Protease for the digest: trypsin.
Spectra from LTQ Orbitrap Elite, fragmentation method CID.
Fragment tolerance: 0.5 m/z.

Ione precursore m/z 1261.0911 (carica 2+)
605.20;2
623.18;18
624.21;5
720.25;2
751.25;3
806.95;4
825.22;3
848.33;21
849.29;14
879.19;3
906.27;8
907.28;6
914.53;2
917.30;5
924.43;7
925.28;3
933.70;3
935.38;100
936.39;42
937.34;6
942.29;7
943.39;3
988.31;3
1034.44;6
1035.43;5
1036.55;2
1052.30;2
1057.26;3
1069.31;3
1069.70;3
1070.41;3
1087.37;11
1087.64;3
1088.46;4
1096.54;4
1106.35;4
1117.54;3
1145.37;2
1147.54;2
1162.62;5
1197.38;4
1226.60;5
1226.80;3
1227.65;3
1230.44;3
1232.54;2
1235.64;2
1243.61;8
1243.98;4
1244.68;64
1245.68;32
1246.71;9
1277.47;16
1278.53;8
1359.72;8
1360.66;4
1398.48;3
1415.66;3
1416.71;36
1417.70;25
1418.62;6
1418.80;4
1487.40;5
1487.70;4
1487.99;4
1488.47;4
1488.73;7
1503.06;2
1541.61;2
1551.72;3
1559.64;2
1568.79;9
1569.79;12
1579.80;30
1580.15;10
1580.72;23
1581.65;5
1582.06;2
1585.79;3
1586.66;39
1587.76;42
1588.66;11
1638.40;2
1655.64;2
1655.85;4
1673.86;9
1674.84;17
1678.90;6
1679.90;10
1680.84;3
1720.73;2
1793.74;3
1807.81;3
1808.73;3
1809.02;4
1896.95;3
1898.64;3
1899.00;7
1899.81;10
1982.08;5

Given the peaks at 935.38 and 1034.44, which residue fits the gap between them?
Observed 99.06, residue mass 99.07, matched to valine (V).

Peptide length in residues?
The peptide has 23 residues.

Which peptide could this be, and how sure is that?
FGFTSSSEVYGDPLVSPQPESYK [high, 99%]

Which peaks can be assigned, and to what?
623.18 y5
624.21 y5 iso1
751.25 y6
825.22 b8-H2O
848.33 y7
849.29 y7 iso1
914.53 a9
924.43 b9-H2O
925.28 b9-H2O iso1
935.38 y8
936.39 y8 iso1
942.29 b9
943.39 b9 iso1
1034.44 y9
1087.37 b10-H2O
1147.54 y10
1162.62 b11
1226.60 y11-H2O
1244.68 y11
1245.68 y11 iso1
1277.47 b12
1278.53 b12 iso1
1359.72 y12
1360.66 y12 iso1
1416.71 y13
1417.70 y13 iso1
1487.70 b14
1568.79 b15-H2O
1579.80 y14
1586.66 b15
1587.76 b15 iso1
1655.85 b16-H2O
1673.86 b16
1678.90 y15
1807.81 y16
1808.73 y16 iso1
1899.00 b18
1982.08 y18

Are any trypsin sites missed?
None.